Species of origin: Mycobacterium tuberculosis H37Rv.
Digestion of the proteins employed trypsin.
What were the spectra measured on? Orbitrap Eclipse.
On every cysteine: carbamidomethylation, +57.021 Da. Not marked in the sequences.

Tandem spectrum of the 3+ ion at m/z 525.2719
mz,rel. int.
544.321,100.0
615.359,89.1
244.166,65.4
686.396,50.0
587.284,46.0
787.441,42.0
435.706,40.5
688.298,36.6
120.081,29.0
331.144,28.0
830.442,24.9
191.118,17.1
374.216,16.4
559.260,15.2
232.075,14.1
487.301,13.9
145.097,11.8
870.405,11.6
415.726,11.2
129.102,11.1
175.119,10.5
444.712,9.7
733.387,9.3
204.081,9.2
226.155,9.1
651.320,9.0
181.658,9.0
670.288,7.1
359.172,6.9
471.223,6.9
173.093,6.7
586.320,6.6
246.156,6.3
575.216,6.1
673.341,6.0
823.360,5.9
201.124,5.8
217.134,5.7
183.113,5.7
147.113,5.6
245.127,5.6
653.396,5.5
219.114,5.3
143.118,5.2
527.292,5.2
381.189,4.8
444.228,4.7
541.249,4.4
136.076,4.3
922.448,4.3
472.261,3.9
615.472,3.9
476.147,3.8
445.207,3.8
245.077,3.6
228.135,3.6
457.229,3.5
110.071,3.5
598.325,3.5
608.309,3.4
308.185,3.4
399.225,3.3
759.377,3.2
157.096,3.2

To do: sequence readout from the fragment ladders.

At charge 3+, a precursor m/z of 525.2719 gives a neutral mass of 1572.794 Da.

Start at 19.018 (water plus a proton) and follow the y series from the C-terminus:
y1 175.119: +156.101 = R
y2 246.156: +71.037 = A
y3 374.216: +128.060 = Q
y4 487.301: +113.085 = L/I
y5 544.321: +57.020 = G
y6 615.359: +71.038 = A
y7 686.396: +71.037 = A
y8 787.441: +101.045 = T
From the final y ion to the whole peptide (MH+): 786.36 = a gap of unknown composition

b ladder as read from the N-terminus, with a proton (1.007) as the base:
b2 232.075: +231.068 = maybe A + C(+57.02); order not shown
b3 331.144: +99.069 = V
b4 444.228: +113.084 = L/I
b5 559.260: +115.032 = D
b6 688.298: +129.038 = E

Across the two ladders, b 688.298 to the complement of y 787.441: 99.07 = V

That gives <231.068>VLDEVTAAGLQAR; these steps do not settle the rest. I and L are not distinguished.

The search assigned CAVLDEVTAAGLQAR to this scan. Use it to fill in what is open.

- C(cam)A: calculated 231.068, observed 231.068
The whole peptide comes to 1572.793 Da, against 1572.794 measured.

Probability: 99%
Fragment annotation: 145.10 = internal TA-CO | 173.09 = internal TA | 175.12 = y1 | 183.11 = internal VT-H2O | 201.12 = internal VT | 204.08 = a2 | 232.08 = b2 | 245.08 = internal DE | 246.16 = y2 | 308.19 = y6^2 | 331.14 = b3 | 374.22 = y3 | 399.23 = internal AVLD | 444.23 = b4 | 457.23 = internal VLDE | 487.30 = y4 | 527.29 = y5-NH3 | 541.25 = b5-H2O | 544.32 = y5 | 559.26 = b5 | 615.36 = y6 | 670.29 = b6-H2O | 686.40 = y7 | 688.30 = b6 | 787.44 = y8 | 870.41 = b8-H2O